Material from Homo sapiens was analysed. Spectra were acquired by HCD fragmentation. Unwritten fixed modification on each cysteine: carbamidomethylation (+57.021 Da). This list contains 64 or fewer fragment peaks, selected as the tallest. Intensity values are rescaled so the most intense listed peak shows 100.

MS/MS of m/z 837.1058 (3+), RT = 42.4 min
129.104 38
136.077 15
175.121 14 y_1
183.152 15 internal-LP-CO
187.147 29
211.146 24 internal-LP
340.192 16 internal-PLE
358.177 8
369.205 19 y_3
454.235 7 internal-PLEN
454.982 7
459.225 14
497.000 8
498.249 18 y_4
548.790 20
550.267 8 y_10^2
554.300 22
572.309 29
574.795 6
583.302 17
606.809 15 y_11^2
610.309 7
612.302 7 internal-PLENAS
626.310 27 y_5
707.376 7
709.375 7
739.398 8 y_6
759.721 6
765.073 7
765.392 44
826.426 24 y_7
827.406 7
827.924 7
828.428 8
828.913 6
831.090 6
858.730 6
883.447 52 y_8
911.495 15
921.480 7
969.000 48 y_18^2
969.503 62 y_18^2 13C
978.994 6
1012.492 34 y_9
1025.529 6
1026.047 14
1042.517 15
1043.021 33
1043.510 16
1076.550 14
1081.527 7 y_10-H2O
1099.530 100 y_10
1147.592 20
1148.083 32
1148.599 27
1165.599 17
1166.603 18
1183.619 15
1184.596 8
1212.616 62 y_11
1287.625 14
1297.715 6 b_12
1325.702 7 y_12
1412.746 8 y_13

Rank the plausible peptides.
ETKTLPLENASILSEGSLQEGHR
Certainty: 99%
Other possibilities: n/a